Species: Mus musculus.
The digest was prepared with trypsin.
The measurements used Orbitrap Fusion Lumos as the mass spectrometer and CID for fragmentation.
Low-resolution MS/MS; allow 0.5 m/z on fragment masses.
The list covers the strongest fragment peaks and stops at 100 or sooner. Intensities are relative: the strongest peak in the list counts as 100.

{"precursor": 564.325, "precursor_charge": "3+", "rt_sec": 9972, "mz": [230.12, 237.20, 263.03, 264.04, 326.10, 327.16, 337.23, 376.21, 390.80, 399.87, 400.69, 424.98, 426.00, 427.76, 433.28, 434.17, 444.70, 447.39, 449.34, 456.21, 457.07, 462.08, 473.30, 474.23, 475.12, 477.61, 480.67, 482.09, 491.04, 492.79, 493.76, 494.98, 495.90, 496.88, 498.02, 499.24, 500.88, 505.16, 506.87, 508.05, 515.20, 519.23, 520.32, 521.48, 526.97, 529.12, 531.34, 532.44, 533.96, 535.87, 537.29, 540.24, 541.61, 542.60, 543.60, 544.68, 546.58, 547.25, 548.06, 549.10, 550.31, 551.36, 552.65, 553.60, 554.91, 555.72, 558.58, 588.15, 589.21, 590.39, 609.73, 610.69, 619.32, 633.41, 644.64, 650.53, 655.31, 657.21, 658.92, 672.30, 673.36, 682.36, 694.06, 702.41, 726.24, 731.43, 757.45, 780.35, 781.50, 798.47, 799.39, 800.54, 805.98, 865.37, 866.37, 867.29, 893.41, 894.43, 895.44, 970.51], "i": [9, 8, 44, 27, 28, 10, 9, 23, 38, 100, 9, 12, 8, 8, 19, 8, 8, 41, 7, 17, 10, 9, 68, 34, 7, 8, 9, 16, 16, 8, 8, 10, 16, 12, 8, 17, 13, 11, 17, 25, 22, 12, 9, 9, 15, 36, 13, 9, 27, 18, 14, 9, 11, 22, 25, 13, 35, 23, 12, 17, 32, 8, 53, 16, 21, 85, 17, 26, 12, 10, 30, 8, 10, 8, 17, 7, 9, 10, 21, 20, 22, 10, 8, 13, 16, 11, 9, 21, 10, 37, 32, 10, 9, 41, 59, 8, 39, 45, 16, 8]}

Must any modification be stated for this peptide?
Yes, it has a TMT 6/10/11-plex tag on the N-terminus, oxidation on M4 and a TMT 6/10/11-plex tag on K10.

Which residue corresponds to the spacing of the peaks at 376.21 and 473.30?
With a residue mass of 97.05, proline (P) matches the gap of 97.09.

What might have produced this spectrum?
1) (tmt)-QFQM(ox)IPLDPK(tmt) | 0.99

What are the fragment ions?
376.21 is y1; 390.80 is b4^2+ or y5-H2O^2+; 399.87 is y5^2+; 447.39 is b5^2+; 456.21 is y6^2+ or y2-NH3; 473.30 is y2; 495.90 is b6^2+; 505.16 is b2; 552.65 is b7^2+; 609.73 is b8^2+; 633.41 is b3; 780.35 is b4; 781.50 is b4 M+1; 798.47 is y5; 893.41 is b5

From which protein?
Thrombospondin-1 (Thbs1, Q80YQ1), residues 960 to 969.